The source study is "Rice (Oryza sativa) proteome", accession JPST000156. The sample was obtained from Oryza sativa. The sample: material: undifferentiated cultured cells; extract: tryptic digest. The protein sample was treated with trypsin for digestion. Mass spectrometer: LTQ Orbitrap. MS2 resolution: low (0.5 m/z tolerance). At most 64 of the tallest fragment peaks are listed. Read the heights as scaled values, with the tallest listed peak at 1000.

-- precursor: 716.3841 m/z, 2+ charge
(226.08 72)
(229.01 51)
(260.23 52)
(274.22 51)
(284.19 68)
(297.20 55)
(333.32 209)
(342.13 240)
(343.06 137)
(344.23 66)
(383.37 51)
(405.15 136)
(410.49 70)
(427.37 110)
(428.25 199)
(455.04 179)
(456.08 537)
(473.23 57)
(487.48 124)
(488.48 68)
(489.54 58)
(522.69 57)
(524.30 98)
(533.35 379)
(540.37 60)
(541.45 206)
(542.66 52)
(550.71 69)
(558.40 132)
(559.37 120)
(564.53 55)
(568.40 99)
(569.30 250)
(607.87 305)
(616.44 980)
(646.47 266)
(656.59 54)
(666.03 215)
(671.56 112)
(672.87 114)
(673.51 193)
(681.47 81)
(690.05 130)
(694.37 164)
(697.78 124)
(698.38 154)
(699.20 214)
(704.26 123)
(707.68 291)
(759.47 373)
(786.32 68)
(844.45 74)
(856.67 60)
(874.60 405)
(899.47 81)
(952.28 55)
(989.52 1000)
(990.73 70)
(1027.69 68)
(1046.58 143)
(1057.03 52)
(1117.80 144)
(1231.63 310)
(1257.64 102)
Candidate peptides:
- TVNKDDLLQMVR: 99%
Matched intensity: 52% | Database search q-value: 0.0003 | Observed mass: 1430.754 Da | Residues whose order the peaks leave open: none
Peak annotations: {"274.22": "y2", "297.20": "b3-H2O", "405.15": "y3", "533.35": "y4", "540.37": "b5-H2O", "541.45": "b5-NH3", "558.40": "b5", "616.44": "y10++", "646.47": "y5", "666.03": "y11++", "673.51": "b6", "707.68": "p-H2O++", "759.47": "y6", "786.32": "b7", "856.67": "y7-H2O", "874.60": "y7", "899.47": "b8", "989.52": "y8", "1027.69": "b9", "1117.80": "y9", "1231.63": "y10", "1257.64": "b11"}